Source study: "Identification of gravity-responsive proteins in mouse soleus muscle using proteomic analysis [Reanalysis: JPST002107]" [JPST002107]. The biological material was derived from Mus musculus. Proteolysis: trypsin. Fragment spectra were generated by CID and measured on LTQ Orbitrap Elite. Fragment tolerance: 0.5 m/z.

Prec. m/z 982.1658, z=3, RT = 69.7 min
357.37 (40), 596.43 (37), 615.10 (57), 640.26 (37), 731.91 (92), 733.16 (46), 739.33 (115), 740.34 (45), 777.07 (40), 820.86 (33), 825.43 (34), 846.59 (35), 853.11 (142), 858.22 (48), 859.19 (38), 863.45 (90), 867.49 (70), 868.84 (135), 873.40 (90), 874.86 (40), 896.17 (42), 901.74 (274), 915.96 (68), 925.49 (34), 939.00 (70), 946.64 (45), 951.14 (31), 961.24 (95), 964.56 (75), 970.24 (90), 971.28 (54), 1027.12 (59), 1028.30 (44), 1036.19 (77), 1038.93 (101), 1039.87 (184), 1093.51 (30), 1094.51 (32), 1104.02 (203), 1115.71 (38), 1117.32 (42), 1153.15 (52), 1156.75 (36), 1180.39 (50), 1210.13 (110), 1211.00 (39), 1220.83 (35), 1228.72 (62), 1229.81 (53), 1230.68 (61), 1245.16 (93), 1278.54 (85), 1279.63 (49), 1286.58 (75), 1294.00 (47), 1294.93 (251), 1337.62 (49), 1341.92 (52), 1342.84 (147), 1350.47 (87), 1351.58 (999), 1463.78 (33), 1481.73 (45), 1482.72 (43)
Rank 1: LQFHNVKPEC(cam)LDAYN(deam)KIC(cam)QEVLPK (prob. 0.60) / LQFHNVKPEC(cam)LDAYNKIC(cam)Q(deam)EVLPK (prob. 0.25) / LQFHNVKPEC(cam)LDAYNKIC(cam)QEVLPK as its M+1 isotope (prob. 0.10)
Protein: Protein NipSnap homolog 2 (Nipsnap2, O55126) | Residues: 71-94 | Taxon: Mus musculus | Precursor neutral mass: 2943.476 Da
Fragment assignments under the best match: 640.26 -> b5, 739.33 -> b6, 740.34 -> b6 M+1, 777.07 -> b13++, 846.59 -> y14++, 853.11 -> y21+++, 863.45 -> b21+++, 867.49 -> b7, 873.40 -> y7, 915.96 -> b15++, 964.56 -> b8, 1039.87 -> y17++, 1093.51 -> b9, 1104.02 -> y18++, 1153.15 -> y19++, 1210.13 -> y20++, 1245.16 -> b20++, 1278.54 -> y21++, 1294.93 -> b21++, 1351.58 -> b22++, 1463.78 -> y12, 1481.73 -> b12, 1482.72 -> b12 M+1